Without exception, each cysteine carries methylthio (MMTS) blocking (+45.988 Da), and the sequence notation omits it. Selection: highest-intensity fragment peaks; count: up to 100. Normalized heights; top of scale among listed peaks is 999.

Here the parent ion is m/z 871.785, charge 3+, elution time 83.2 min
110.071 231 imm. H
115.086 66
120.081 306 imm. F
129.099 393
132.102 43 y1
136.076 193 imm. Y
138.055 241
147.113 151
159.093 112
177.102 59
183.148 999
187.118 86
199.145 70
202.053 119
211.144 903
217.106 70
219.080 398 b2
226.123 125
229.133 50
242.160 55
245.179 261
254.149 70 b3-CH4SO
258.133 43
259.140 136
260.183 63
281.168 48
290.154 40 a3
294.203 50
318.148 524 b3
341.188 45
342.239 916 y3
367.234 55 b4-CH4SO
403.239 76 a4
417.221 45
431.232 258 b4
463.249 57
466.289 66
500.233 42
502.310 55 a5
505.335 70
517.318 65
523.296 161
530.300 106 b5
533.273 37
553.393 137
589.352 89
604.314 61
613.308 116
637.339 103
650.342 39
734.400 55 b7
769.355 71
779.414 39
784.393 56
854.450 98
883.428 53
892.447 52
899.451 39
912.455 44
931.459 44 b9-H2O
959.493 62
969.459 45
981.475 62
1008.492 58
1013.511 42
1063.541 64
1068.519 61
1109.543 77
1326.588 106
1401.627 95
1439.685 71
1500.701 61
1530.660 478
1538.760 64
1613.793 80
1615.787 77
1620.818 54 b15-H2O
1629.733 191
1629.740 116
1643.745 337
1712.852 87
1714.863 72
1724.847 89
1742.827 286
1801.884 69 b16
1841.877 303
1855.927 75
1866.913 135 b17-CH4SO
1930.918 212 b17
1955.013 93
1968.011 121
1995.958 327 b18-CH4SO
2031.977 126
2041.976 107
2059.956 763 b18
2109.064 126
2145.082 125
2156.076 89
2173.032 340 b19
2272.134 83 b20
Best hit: AM(+15.99)VLVGFSQNLHHSTYEELVPLI (0.99)
Mods: oxidation on M2; Formula: C119H185N29O35S; Monoisotopic mass: 2612.3309 Da; Protein: Serum albumin 2-like (alb2, A0AAD8GI69); Location: 47-69; Observed mass: 2612.333 Da; Termini: one end was not made by the enzyme; Order not fixed by the main ion series: A1-M2, G6-F7, S8-Y16, P21-L22

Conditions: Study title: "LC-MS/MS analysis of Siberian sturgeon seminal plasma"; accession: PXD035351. The sample originates from Acipenser baerii. Sample conditions: material: seminal plasma; treatment: LH-RH injection. Protease for the digest: trypsin. MS instrument: Orbitrap Exploris 480.